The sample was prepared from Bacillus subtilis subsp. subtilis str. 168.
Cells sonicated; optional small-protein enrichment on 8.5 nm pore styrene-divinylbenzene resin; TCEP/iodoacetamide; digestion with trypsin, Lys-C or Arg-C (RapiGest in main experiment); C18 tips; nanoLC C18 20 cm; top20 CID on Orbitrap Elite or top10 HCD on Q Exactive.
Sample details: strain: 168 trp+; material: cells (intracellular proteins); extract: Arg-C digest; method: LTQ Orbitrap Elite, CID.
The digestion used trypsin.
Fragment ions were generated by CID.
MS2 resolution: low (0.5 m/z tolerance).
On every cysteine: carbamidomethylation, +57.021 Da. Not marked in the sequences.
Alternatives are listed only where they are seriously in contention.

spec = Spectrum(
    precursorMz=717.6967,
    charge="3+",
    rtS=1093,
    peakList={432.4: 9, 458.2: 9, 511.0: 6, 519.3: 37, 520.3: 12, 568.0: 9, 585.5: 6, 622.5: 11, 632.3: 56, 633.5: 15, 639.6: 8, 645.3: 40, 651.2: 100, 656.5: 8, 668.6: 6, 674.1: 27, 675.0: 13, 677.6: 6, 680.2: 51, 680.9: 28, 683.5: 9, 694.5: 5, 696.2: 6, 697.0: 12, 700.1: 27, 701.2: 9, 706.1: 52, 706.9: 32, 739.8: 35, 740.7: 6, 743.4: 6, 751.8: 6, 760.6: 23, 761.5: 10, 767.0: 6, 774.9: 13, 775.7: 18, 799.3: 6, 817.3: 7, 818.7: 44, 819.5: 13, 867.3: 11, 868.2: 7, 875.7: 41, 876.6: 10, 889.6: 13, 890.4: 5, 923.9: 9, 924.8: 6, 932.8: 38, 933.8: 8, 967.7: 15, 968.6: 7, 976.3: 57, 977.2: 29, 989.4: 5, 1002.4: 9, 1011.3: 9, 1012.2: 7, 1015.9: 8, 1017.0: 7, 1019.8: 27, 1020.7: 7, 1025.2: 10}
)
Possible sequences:
1. LSSNNSASQKNMEKLSSGLR (confidence 0.99)
Modifications: none | Elemental formula: C86H151N29O33S | Error: -3.1 ppm | Bond coverage: 10 of 19 | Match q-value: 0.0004 | Source protein: Flagellin (hag, P02968) | Protein positions: 16-35 | Measured neutral mass: 2150.068 Da | Stretches of unproven order: S3-N4, S8-K10, N11-M12, E13-L15, S17-R20
Peak annotations:
m/z 432.4: y4
m/z 519.3: y5
m/z 889.6: y8
m/z 568.0: y10^2+
m/z 739.8: y13^2+
m/z 774.9: y14^2+
m/z 818.7: y15^2+
m/z 875.7: y16^2+
m/z 976.3: y18^2+
m/z 651.2: y18^3+
m/z 1019.8: y19^2+
m/z 680.2: y19^3+
m/z 760.6: y7 or b14^2+
m/z 932.8: y17^2+ or b18^2+
m/z 520.3: y5 iso1
m/z 890.4: y8 iso1